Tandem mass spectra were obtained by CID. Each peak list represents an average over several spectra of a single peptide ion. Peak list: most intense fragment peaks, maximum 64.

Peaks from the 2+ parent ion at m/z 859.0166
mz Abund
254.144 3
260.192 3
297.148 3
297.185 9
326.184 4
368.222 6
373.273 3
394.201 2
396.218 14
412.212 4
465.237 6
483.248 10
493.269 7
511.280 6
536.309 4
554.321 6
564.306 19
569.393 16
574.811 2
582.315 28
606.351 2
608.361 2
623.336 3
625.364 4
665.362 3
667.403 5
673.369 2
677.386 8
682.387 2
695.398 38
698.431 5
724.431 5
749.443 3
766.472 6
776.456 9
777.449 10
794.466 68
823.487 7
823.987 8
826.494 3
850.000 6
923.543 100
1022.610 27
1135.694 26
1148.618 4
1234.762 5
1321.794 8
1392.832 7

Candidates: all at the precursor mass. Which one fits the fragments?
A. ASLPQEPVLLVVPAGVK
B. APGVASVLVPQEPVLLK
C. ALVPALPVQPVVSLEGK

B, i.e. APGVASVLVPQEPVLLK. How many b and y ions match? 1 for A, 18 for B and 1 for C.

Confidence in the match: very high
Fragment matches: 254.144: internal PGV | 260.192: y2 | 368.222: a5 | 373.273: y3 | 396.218: b5 | 412.212: internal PGVAS | 465.237: b6-H2O | 483.248: b6 | 511.280: internal PGVASV | 554.321: a7 | 564.306: b7-H2O | 569.393: y5 | 582.315: b7 | 667.403: a8 | 677.386: b8-H2O | 695.398: b8 | 698.431: y6 | 766.472: a9 | 776.456: b9-H2O | 794.466: b9 | 823.487: y16++ | 823.987: y16++ isotope | 826.494: y7 | 850.000: parent-H2O++ | 923.543: y8 | 1022.610: y9 | 1135.694: y10 | 1148.618: b12 | 1234.762: y11 | 1321.794: y12 | 1392.832: y13